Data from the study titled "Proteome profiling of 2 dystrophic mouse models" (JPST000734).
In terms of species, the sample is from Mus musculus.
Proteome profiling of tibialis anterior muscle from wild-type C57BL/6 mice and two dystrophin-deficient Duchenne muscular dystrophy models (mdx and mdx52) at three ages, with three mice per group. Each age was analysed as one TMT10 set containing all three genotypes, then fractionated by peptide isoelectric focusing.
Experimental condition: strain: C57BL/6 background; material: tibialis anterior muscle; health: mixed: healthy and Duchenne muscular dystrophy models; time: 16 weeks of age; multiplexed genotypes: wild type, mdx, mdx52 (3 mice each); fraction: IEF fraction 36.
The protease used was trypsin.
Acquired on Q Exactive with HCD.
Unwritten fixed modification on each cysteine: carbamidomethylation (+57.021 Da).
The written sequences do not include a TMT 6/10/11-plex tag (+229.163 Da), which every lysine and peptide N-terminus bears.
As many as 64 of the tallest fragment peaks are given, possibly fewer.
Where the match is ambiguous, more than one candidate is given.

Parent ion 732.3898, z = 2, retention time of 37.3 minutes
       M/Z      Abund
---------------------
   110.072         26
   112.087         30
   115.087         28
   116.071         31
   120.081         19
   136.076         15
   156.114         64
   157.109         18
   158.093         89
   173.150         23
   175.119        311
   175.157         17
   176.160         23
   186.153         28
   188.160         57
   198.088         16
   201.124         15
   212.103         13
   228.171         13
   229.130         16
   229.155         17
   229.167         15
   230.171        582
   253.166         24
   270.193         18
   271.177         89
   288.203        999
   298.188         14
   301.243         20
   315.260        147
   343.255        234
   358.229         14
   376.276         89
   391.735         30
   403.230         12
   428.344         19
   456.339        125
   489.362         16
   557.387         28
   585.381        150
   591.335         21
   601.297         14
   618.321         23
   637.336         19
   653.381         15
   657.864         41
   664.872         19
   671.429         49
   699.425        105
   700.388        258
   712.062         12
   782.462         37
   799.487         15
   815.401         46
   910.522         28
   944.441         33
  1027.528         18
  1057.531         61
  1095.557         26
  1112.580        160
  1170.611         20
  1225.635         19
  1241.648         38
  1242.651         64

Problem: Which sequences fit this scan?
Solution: LLENM(ox)QSDLR
Assignment confidence: 0.99

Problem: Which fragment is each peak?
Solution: Imm-R-NH3 at 112.09; y1-H2O+ at 157.11; y1-NH3+ at 158.09; y1+ at 175.12; whole tag at 230.17; y2-H2O+ at 270.19; y2-NH3+ at 271.18; y2+ at 288.20; a1+ at 315.26; b1+ at 343.26; y3+ at 403.23; a2+ at 428.34; b2+ at 456.34; a3+ at 557.39; b3+ at 585.38; y5-NH3+ at 601.30; y5+ at 618.32; a4+ at 671.43; b4+ at 699.43; parent-CH4SO++ at 700.39; b5-CH4SO+ at 782.46; y7-CH4SO+ at 815.40; b6-CH4SO+ at 910.52; y8-CH4SO+ at 944.44; y9-CH4SO+ at 1057.53; b8-CH4SO+ at 1112.58

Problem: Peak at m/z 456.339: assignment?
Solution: For m/z 456.339, the assignment is b2+: the first 2 residues (LL), charge 1+.

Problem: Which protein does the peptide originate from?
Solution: Protein MON2 homolog (Mon2, Q80TL7), residues 13 to 22.

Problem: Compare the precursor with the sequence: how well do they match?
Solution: Calculation gives m/z 732.3899, hence an error of -0.2 ppm.